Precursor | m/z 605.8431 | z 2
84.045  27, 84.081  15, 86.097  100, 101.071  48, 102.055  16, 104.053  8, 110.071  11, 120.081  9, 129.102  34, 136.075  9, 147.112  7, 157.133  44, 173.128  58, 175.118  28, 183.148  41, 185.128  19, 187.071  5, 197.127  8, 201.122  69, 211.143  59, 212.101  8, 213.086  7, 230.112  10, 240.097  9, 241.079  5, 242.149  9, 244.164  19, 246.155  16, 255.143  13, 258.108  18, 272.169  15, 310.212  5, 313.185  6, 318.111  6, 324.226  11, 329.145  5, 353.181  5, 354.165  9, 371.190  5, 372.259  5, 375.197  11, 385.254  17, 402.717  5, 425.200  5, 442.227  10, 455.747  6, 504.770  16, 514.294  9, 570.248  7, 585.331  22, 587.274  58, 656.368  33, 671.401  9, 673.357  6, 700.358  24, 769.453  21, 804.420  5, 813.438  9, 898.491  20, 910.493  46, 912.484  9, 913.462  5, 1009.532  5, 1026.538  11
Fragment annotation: {"175.118": "y1 +R", "272.169": "y2 +P", "385.254": "y3 +L", "514.294": "y4 +E", "585.331": "y5 +A", "656.368": "y6 +A", "769.453": "y7 +L", "898.491": "y8 +E", "185.128": "b2 +AI", "313.185": "b3 +Q", "442.227": "b4 +E", "255.143": "y2-NH3", "1009.532": "y9-NH3", "504.770": "y9-H2O++", "425.200": "b4-NH3", "157.133": "a2", "353.181": "IQE-H2O internal", "371.190": "IQE internal", "84.045": "Imm-E-H2O", "86.097": "Imm-L/I", "101.071": "Imm-Q", "102.055": "Imm-E"}
Candidate peptides:
1) AIQELAAELPR (confidence 99%)
Formula: C53H91N15O17; Calculated mass: 1209.6717 Da; Precursor error: -0.1 ppm; Share of listed intensity explained: 41%; Bonds covered: 9 of 10; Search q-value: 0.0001; From protein: Lon protease (lon, A0A0K2GCP9)
Likely interfering peptide: SIVPIIPDEAR [z=2] - b2 201.122, y2 246.155, y3 375.197, y5 587.274, y6 700.358, y7 813.438, y8 910.493

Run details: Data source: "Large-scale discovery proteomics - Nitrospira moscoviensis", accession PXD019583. The sample under study is from Nitrospira moscoviensis. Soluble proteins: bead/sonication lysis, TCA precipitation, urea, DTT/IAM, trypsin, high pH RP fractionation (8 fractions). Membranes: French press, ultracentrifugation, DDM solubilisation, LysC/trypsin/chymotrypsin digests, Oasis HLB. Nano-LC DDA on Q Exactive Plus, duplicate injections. Experimental condition: run type: fraction series; strain: M-1; genome: NZ_CP011801.1; material: cells; medium: NOB mineral salts medium with nitrite; setting: membrane bioreactor, steady state; extract: soluble protein fraction, high pH reversed-phase fractionated; fraction: high pH fraction 4. The enzyme used for digestion was trypsin.